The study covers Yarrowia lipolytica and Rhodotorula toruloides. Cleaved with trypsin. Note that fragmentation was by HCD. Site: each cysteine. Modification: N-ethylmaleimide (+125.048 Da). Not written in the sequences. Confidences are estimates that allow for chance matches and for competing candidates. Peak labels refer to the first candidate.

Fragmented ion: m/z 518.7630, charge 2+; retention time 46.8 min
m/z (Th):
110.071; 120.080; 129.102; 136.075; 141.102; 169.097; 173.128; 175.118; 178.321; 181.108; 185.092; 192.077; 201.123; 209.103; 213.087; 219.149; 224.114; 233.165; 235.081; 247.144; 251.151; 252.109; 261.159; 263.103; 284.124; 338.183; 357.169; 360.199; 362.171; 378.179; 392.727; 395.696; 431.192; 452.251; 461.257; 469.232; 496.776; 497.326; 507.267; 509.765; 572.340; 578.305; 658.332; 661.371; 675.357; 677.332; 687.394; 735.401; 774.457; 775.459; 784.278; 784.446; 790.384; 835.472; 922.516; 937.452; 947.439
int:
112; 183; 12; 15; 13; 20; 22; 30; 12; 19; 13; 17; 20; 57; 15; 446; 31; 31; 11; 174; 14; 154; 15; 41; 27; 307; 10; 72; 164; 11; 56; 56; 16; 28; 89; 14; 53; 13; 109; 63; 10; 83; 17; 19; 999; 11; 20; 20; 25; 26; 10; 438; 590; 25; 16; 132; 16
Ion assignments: 120.080 = Imm-F | 141.102 = int PA-CO | 169.097 = int PA | 175.118 = y1 | 185.092 = int DP-CO | 213.087 = int DP | 219.149 = a2 | 247.144 = b2 | 263.103 = int FD | 284.124 = int DPA | 338.183 = y6 2+ | 360.199 = y3 | 362.171 = b3 | 395.696 = y7 2+ | 431.192 = int FDPA | 469.232 = y8 2+ | 507.267 = y4 | 578.305 = y5 | 658.332 = y6-NH3 | 675.357 = y6 | 677.332 = b6 | 790.384 = y7 | 937.452 = y8
Assignment: VFDPAFGQR [near certain]
PTMs: none | Molecular formula: C48H69N13O13 | Calculated monoisotopic mass: 1035.5138 Da | Mass error: -2.2 ppm | Explained intensity: 70% | Backbone bonds with an ion: 7 of 8 | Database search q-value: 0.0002 | Precursor neutral mass: 1035.511 Da | Residues the ladder does not order: G7-Q8